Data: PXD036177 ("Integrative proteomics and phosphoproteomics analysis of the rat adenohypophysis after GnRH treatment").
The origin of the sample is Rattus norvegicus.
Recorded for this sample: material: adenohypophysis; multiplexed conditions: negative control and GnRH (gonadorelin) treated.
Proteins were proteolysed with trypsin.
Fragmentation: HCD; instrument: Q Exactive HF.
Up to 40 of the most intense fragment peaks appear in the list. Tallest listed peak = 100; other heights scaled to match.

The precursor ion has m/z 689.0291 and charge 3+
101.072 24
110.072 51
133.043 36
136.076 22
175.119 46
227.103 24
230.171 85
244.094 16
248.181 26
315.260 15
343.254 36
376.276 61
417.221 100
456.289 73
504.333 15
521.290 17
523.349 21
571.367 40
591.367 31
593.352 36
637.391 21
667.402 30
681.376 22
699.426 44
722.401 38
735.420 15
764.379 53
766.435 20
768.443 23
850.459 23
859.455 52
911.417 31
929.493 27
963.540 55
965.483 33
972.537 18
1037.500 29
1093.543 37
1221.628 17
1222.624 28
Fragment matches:
m/z 175.119: y1 +R
m/z 456.289: y4 +PAI
m/z 593.352: y5 +H
m/z 722.401: y6 +E
m/z 850.459: y7 +Q
m/z 965.483: y8 +D
m/z 1093.543: y9 +Q
m/z 343.254: b1 +[TMT6plex]-L
m/z 571.367: b3 +LD
m/z 699.426: b4 +Q
m/z 859.455: b5 +C[Carbamidomethyl]
m/z 972.537: b6 +I
m/z 417.221: y7-NH3²⁺
m/z 315.260: a1
m/z 244.094: int(DQ)
m/z 101.072: imm(Q)
m/z 110.072: imm(H)
m/z 133.043: imm(C(cam))
m/z 230.171: cleaved tag
First choice: [TMT6plex]-LLDQC[Carbamidomethyl]IQDQEHPAIR (near certain)
Modified residues: a TMT 6/10/11-plex tag on the N-terminus and carbamidomethylation on C5
Elemental formula: C85[13C]4H146N25[15N]O28S
Precursor error: +1.4 ppm
Explained intensity: 58%
Taxon: Rattus norvegicus
Order taken from the database: L2-D3, P12-I14